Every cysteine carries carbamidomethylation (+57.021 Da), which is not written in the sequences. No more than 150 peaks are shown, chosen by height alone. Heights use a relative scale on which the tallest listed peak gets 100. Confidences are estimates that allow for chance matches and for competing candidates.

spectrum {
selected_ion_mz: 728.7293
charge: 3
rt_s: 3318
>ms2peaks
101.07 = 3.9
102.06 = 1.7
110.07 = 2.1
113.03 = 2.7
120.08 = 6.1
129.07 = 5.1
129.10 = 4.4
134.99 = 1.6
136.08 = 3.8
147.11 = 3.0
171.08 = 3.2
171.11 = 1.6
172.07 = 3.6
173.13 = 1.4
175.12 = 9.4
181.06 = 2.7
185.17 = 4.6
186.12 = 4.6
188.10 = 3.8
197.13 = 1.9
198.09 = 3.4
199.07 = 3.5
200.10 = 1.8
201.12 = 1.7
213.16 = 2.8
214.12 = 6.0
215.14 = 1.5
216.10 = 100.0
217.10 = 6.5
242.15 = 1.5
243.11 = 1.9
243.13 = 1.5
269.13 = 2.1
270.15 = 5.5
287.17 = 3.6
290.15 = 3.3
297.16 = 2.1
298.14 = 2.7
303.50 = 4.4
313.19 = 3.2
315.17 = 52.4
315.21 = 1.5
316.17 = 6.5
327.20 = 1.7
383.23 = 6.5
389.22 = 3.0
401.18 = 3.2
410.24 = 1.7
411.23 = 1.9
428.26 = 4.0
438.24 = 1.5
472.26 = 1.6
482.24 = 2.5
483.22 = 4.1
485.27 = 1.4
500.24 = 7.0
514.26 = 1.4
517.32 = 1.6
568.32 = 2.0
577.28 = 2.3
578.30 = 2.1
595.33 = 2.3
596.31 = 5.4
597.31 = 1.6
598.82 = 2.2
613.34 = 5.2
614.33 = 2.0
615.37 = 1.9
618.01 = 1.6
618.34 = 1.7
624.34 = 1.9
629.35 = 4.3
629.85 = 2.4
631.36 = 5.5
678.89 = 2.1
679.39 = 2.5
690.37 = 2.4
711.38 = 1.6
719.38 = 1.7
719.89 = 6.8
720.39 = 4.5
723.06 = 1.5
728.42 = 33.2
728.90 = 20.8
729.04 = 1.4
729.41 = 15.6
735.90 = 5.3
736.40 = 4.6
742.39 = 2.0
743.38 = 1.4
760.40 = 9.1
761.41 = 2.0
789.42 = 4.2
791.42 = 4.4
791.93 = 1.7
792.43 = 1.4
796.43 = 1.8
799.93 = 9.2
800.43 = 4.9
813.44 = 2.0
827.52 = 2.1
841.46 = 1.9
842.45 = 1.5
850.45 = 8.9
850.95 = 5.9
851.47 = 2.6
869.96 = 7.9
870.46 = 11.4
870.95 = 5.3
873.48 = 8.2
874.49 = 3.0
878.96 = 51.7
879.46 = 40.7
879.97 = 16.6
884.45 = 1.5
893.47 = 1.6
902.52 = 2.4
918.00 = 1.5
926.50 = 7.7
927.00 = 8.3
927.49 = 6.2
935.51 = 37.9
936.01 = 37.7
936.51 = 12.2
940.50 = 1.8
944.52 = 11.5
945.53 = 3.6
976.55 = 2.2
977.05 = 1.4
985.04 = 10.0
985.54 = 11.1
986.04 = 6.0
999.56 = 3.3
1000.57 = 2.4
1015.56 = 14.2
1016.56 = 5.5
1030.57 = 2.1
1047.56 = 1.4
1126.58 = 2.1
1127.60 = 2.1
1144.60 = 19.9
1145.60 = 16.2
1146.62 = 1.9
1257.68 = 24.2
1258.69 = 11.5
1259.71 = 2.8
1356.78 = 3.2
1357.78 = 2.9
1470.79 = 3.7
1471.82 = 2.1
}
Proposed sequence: TNVLGTQNVIEAAIENKVDR, very high, 99%
Mods: none
Chemical formula: C92H158N28O33
Theoretical neutral mass: 2183.1546 Da
Precursor mass error: +5.2 ppm
Share of listed intensity explained: 69%
Bonds covered: 17 of 19
Protein: SDR family NAD(P)-dependent oxidoreductase (KB449_05485, A0ABT6TC39)
Protein positions: 99-118
Neutral mass: 2183.166 Da
Fragment ions: 101.07 is imm(Q), 102.06 is imm(E), 171.11 is internal LG, 175.12 is y1, 185.17 is internal VL-CO, 186.12 is internal NV-CO, 188.10 is a2, 198.09 is b2-H2O, 199.07 is b2-NH3, 213.16 is internal VL, 214.12 is internal NV, 215.14 is internal IE-CO, 216.10 is b2, 217.10 is b2 13C, 243.11 is internal QN, 243.13 is internal IE, 287.17 is a3, 290.15 is y2, 297.16 is b3-H2O, 298.14 is b3-NH3, 315.17 is b3, 316.17 is b3 13C, 389.22 is y3, 401.18 is internal GTQN, 410.24 is b4-H2O, 411.23 is b4-NH3, 485.27 is b5, 517.32 is y4, 629.35 is y11²⁺, 629.85 is y11²⁺ 13C, 631.36 is y5, 735.90 is y13²⁺, 736.40 is y13²⁺ 13C, 742.39 is y6-H2O, 760.40 is y6, 761.41 is y6 13C, 791.42 is y14-NH3²⁺, 799.93 is y14²⁺, 800.43 is y14²⁺ 13C, 850.45 is y15²⁺, 850.95 is y15²⁺ 13C, 869.96 is y16-H2O²⁺, 870.46 is y16-NH3²⁺, 873.48 is y7, 874.49 is y7 13C, 878.96 is y16²⁺, 879.46 is y16²⁺ 13C, 879.97 is y16²⁺ 13C2, 926.50 is y8-H2O, 935.51 is y17²⁺, 936.01 is y17²⁺ 13C, 936.51 is y17²⁺ 13C2, 944.52 is y8, 985.04 is y18²⁺, 985.54 is y18²⁺ 13C, 986.04 is y18²⁺ 13C2, 1015.56 is y9, 1016.56 is y9 13C, 1144.60 is y10, 1145.60 is y10 13C, 1257.68 is y11, 1258.69 is y11 13C, 1470.79 is y13

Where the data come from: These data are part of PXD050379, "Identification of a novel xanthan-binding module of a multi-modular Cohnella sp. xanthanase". The analysed material came from Cohnella sp. A xanthan-degrading Cohnella sp. isolate from spoiled food thickener was grown on LB, glucose mineral medium or xanthan mineral medium. Culture supernatant secretomes (three biological replicates per medium) were compared by label-free proteomics to find xanthan-induced enzymes, leading to the xanthanase CspXan9 and its novel CBM66 xanthan-binding module. Recorded for this sample: strain: 56 VKM B-36720; genome: JAZDQE000000000; material: culture supernatant (secretome); extract: in-gel tryptic digest. Digestion of the proteins employed trypsin. Peptides were fragmented with HCD and the spectra were recorded on Q Exactive HF.